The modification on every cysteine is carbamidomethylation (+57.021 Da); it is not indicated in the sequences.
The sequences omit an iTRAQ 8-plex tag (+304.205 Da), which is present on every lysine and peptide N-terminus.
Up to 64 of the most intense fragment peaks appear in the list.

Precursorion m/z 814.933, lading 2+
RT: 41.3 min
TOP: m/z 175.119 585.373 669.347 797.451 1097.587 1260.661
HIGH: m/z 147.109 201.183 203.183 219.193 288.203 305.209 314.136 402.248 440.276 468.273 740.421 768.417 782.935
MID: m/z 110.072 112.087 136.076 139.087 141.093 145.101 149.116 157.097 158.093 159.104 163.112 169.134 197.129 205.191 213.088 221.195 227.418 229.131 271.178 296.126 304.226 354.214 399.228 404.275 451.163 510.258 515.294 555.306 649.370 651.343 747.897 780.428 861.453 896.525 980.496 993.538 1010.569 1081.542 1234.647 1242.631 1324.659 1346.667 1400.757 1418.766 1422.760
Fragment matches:
* 175.12 = y1 +R
* 288.20 = y2 +L
* 649.37 = y5 +TLM[Oxidation]
* 861.45 = y7 +PD
* 468.27 = b1 +Y
* 555.31 = b2 +S
* 669.35 = b3 +N
* 768.42 = b4 +V
* 980.50 = b6 +PD
* 1081.54 = b7 +T
* 158.09 = y1-NH3
* 271.18 = y2-NH3
* 585.37 = y5-CH4SO
* 797.45 = y7-CH4SO
* 1097.59 = y10-CH4SO
* 651.34 = b3-H2O
* 440.28 = a1
* 740.42 = a4
* 782.94 = parent-CH4SO++
* 296.13 = internal PDT-H2O
* 314.14 = internal PDT
* 112.09 = R-NH3 immonium
* 136.08 = Y immonium
* 305.21 = cleaved tag
Call: YSNVPDTLM[Oxidation]LR
Est. probability: 0.99
Mods: oxidation on M9; Formula: C64[13C]7H117N18[15N]O22S; Calculated mass: 1627.8546 Da; Share of listed intensity explained: 55%; Backbone bonds with an ion: 8 of 10

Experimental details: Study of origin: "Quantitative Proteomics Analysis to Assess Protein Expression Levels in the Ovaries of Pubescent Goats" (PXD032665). Organism: Capra hircus. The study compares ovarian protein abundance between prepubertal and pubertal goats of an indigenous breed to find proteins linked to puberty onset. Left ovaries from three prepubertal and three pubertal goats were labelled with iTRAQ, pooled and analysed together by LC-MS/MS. Sample details: strain: Anhui white goat; material: ovary; itraq mix: prepubertal and pubertal ovaries. Peptides were generated by digestion with trypsin. Instrument used: Q Exactive HF.